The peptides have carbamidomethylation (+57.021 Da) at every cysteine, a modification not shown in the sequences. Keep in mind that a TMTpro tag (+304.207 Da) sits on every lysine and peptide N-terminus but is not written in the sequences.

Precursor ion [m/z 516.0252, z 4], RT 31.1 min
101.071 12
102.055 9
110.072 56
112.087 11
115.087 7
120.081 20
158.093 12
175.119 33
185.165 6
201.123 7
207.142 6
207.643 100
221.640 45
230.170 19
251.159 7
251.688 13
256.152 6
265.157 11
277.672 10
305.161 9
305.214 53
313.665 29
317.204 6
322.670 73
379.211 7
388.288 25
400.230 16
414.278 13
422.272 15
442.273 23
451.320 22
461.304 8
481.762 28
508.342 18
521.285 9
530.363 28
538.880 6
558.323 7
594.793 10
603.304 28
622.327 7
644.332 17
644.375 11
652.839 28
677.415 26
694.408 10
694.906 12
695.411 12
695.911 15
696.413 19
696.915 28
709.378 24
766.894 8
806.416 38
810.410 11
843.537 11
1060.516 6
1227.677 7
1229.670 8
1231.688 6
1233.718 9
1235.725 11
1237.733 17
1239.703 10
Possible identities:
- HSDLVQDRPSTAQFR (confident)
PTMs: only the fixed ones; Formula: C82[13C]7H142N26[15N]2O28; Calculated mass: 2060.0724 Da; Bonds covered: 10 of 14; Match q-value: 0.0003
Identified fragments:
101.071 12 imm Q
102.055 9 unknown
110.072 56 imm H
112.087 11 imm R-NH3
115.087 7 unknown
120.081 20 imm F
158.093 12 y1-NH3
175.119 33 y1
185.165 6 unknown
201.123 7 unknown
207.142 6 unknown
207.643 100 unknown
221.640 45 b1 2+
230.170 19 unknown
251.159 7 unknown
251.688 13 unknown
256.152 6 b2-H2O 2+
265.157 11 b2 2+
277.672 10 unknown
305.161 9 y2-NH3
305.214 53 intact tag
313.665 29 b3-H2O 2+
317.204 6 unknown
322.670 73 b3 2+
379.211 7 b4 2+
388.288 25 unknown
400.230 16 unknown
414.278 13 a1
422.272 15 unknown
442.273 23 b1
451.320 22 unknown
461.304 8 unknown
481.762 28 y8 2+
508.342 18 unknown
521.285 9 y4
530.363 28 unknown
538.880 6 unknown
558.323 7 unknown
594.793 10 y10-NH3 2+
603.304 28 y10 2+
622.327 7 y5
644.332 17 b3
644.375 11 unknown
652.839 28 y11 2+
677.415 26 unknown
694.408 10 unknown
694.906 12 unknown
695.411 12 unknown
695.911 15 unknown
696.413 19 unknown
696.915 28 unknown
709.378 24 y12 2+
766.894 8 y13 2+
806.416 38 y7
810.410 11 y14 2+
843.537 11 unknown
1060.516 6 y9-NH3
1227.677 7 unknown
1229.670 8 unknown
1231.688 6 unknown
1233.718 9 unknown
1235.725 11 unknown
1237.733 17 unknown
1239.703 10 unknown

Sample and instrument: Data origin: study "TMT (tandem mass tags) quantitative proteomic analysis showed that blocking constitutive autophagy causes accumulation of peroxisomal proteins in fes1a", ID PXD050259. Species sampled: Arabidopsis thaliana. Sample details: material: seedlings; medium: MS solid medium. Digest: trypsin. Setup: Q Exactive HF, HCD.